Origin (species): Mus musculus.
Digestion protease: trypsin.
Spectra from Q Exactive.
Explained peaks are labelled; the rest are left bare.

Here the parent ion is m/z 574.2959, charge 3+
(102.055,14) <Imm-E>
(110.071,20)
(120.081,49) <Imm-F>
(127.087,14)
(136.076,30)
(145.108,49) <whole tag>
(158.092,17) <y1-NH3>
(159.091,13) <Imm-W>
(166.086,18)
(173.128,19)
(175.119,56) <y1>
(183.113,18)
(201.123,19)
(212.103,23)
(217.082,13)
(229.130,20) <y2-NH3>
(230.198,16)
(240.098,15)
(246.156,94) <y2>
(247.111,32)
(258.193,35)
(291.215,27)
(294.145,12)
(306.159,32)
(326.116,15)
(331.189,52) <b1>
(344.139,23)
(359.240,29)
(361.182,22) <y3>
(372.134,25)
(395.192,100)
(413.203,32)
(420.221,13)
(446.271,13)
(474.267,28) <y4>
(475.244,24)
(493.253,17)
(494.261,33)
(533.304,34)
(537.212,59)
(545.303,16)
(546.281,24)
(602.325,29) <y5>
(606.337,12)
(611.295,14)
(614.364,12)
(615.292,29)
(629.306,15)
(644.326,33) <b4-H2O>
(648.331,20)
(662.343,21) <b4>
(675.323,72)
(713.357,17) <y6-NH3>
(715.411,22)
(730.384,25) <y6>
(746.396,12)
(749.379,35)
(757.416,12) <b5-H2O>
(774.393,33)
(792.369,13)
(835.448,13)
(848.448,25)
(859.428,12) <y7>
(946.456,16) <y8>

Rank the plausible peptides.
(itraq4)-WPFSLSEQQLDAR, 99%

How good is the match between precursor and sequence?
With a calculated m/z of 574.2973, the error comes to -2.5 ppm.

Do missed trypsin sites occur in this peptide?
None were missed.

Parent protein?
Sorting nexin-27 (Snx27, Q3UHD6), residues 221 to 233.